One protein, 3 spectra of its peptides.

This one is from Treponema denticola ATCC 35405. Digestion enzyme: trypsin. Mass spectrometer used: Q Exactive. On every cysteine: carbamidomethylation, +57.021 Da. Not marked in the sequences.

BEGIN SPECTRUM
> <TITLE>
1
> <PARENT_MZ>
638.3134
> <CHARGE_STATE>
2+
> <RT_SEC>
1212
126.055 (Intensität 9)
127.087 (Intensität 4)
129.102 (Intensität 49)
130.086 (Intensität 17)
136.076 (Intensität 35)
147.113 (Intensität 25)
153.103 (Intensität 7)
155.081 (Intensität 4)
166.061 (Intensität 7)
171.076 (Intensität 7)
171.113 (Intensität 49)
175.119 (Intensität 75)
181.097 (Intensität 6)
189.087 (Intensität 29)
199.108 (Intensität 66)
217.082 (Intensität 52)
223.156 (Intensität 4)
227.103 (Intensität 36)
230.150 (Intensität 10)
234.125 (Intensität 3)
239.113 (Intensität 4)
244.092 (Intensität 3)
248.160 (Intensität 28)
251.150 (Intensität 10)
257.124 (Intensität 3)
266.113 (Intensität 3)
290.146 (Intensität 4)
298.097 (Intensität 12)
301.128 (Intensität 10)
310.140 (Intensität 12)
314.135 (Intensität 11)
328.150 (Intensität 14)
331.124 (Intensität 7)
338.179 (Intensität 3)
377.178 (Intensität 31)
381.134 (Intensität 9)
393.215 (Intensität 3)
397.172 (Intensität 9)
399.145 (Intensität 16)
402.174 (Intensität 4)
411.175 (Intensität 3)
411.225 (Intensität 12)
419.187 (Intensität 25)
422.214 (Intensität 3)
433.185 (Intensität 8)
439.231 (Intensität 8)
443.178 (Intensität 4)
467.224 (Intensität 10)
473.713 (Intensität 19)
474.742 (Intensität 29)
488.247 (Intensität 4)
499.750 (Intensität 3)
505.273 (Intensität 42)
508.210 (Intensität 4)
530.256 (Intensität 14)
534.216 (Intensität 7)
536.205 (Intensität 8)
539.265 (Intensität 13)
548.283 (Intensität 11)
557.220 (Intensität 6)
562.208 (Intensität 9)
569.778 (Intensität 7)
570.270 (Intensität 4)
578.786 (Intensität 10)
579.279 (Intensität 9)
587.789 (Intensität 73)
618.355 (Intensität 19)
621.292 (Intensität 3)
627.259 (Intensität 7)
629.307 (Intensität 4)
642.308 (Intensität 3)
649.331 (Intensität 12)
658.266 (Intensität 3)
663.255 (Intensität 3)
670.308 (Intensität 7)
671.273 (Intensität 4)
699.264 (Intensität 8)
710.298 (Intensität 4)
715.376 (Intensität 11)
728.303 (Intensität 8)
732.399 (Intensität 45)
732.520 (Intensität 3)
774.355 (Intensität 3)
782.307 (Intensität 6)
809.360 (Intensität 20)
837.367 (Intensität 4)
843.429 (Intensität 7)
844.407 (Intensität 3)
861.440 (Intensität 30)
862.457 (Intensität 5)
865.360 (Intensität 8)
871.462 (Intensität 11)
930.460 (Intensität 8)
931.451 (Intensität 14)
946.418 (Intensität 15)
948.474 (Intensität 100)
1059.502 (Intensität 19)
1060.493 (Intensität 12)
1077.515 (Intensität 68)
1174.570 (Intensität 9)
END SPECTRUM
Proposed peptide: TPESENIKSDR
Confidence: secure, 99%
Marked peaks:
mz,ion
948.474,y(8)
175.119,y(1)
587.789,y(10)^2+
1077.515,y(9)
199.108,b(2)
171.113,a(2)
732.399,y(6)
505.273,y(4)
227.103,internal-PE
377.178,y(3)
861.440,y(7)
474.742,y(8)^2+
1059.502,y(9)-H2O
618.355,y(5)
328.150,b(3)
931.451,y(8)-NH3
530.256,y(9)-H2O^2+
539.265,y(9)^2+
1060.493,y(9)-NH3
310.140,b(3)-H2O
715.376,y(6)-NH3
314.135,internal-PES
578.786,y(10)-H2O^2+
579.279,y(10)-NH3^2+
1174.570,y(10)
397.172,b(4)-H2O
930.460,y(8)-H2O
331.124,internal-SEN
843.429,y(7)-H2O
670.308,internal-PESENI
557.220,internal-PESEN
181.097,b(2)-H2O
443.178,internal-PESE
290.146,y(2)
488.247,y(4)-NH3
629.307,prec-H2O^2+
244.092,internal-EN
658.266,b(6)
Another precursor seems to contribute: SEIHCTHYTK, 2+, precursor 638.29. Ions: y(1) 147.113, b(2) 217.082, y(2) 248.160, y(3) 411.225, b(4) 467.224, y(4) 548.283, b(5) 627.259, y(5) 649.331, b(6) 728.303, y(6) 809.360, b(7) 865.360, y(7) 946.418

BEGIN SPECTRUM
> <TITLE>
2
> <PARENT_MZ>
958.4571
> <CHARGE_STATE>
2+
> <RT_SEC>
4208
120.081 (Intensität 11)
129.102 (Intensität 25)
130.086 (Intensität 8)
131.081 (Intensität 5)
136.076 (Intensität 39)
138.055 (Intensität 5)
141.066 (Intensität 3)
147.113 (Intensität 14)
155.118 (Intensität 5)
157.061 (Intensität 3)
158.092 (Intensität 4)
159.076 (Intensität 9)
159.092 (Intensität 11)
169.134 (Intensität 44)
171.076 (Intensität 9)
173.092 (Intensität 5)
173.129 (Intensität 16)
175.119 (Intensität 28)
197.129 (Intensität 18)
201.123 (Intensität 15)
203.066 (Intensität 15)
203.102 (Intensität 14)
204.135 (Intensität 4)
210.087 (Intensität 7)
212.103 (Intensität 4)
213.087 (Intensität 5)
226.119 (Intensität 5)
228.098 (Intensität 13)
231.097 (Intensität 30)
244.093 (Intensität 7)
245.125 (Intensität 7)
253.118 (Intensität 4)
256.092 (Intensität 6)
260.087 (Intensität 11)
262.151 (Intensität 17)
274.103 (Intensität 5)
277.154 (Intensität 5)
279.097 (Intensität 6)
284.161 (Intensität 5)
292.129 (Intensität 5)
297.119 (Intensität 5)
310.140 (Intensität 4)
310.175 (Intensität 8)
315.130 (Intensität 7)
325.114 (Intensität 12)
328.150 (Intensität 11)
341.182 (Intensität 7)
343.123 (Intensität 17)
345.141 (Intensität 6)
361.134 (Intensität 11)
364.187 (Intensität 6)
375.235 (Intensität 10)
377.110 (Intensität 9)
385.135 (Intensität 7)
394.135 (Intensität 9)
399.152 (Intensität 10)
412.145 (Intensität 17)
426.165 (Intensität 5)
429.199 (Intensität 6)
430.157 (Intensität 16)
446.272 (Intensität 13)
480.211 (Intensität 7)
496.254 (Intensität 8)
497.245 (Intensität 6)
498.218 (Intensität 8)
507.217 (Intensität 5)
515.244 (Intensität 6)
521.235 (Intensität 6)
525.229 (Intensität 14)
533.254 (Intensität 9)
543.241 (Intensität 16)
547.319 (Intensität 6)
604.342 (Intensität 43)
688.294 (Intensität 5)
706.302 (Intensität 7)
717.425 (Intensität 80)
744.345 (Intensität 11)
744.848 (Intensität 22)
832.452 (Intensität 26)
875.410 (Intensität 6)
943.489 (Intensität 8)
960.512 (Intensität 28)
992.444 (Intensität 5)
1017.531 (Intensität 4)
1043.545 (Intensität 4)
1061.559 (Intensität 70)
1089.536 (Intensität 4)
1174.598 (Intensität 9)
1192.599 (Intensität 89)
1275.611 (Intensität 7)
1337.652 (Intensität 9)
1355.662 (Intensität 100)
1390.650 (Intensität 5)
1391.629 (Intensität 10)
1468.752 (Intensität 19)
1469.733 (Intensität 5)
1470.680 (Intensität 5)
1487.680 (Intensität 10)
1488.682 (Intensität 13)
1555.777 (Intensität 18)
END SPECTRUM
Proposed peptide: SDGTSLYMTQDIGTAISR
Confidence: secure, 99%
Marked peaks:
mz,ion
1355.662,y(12)
1192.599,y(11)
717.425,y(7)
1061.559,y(10)
604.342,y(6)
136.076,imm. Y
960.512,y(9)
175.119,y(1)
832.452,y(8)
1468.752,y(13)
1555.777,y(14)
343.123,b(4)-H2O
262.151,y(2)
173.129,internal-SL-CO
430.157,b(5)-H2O
543.241,b(6)-H2O
201.123,internal-SL
203.066,b(2)
446.272,y(4)
260.087,b(3)
361.134,b(4)
375.235,y(3)
1174.598,y(11)-H2O
159.076,internal-GT
1337.652,y(12)-H2O
943.489,y(9)-NH3
244.093,internal-QD
245.125,y(2)-NH3
706.302,b(7)-H2O
547.319,y(5)
256.092,internal-DGT-H2O
345.141,internal-TQD
364.187,internal-SLY
173.092,internal-TA
277.154,internal-LY
131.081,internal-GT-CO
274.103,internal-DGT
158.092,y(1)-NH3
1043.545,y(10)-H2O
141.066,internal-GT-H2O

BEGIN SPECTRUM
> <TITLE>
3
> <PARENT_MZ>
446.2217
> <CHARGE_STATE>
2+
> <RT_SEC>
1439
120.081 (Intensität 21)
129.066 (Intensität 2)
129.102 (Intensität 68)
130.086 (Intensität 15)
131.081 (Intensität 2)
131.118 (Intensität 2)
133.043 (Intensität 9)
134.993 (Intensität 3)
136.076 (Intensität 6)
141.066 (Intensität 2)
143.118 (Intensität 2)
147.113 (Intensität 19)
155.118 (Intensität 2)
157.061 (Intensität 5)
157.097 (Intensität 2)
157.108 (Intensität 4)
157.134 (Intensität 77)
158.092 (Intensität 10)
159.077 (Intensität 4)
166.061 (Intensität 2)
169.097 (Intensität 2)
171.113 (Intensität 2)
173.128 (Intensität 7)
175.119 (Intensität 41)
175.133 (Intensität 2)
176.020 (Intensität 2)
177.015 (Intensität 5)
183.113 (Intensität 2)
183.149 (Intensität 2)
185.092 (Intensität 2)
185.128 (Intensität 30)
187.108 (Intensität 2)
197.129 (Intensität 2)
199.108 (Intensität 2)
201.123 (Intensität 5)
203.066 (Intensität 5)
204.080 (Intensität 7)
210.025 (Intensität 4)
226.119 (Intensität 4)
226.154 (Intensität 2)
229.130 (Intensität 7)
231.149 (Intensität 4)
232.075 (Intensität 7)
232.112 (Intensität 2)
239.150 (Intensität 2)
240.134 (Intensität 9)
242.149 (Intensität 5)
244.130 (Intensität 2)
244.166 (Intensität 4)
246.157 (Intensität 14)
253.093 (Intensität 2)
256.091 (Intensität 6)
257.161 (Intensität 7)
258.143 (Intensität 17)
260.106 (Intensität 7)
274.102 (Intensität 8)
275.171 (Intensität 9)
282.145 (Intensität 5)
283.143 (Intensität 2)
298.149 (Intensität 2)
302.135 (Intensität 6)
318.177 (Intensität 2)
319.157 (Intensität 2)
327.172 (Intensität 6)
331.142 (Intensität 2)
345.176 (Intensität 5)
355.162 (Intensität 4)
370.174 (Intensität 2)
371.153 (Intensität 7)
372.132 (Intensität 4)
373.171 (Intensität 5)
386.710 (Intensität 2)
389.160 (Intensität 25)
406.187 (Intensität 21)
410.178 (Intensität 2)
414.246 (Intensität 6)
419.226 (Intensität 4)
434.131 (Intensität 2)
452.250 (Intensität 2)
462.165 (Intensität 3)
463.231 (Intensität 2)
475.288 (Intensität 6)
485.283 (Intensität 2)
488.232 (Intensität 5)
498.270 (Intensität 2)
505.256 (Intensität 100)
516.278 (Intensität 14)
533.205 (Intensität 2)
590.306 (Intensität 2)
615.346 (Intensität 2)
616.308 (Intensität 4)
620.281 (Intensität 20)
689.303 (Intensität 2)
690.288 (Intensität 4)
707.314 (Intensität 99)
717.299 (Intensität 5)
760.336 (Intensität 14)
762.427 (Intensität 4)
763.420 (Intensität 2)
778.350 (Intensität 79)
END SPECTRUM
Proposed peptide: IASDVCAR
Confidence: secure, 99%
Marked peaks:
mz,ion
505.256,y(4)
707.314,y(6)
778.350,y(7)
157.134,a(2)
175.119,y(1)
185.128,b(2)
389.160,y(3)-NH3
406.187,y(3)
620.281,y(5)
246.157,y(2)
760.336,y(7)-H2O
158.092,y(1)-NH3
133.043,imm. C(cam)
274.102,internal-ASD
260.106,internal-VC
204.080,internal-CA-CO
232.075,internal-CA
229.130,y(2)-NH3
256.091,internal-ASD-H2O
302.135,y(5)-NH3^2+
488.232,y(4)-NH3
203.066,internal-SD
373.171,internal-ASDV
244.166,a(3)
159.077,internal-AS
690.288,y(6)-NH3
157.108,y(1)-H2O
462.165,internal-SDVC
131.081,internal-AS-CO
331.142,internal-VCA
689.303,y(6)-H2O
232.112,internal-VC-CO
141.066,internal-AS-H2O

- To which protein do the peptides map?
  Arginine--tRNA ligase (argS, Q73P28).

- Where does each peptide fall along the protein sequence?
  IASDVCAR (63-70), TPESENIKSDR (191-201), SDGTSLYMTQDIGTAISR (317-334).

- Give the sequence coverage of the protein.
  The covered part amounts to 37 of 590 residues (6%).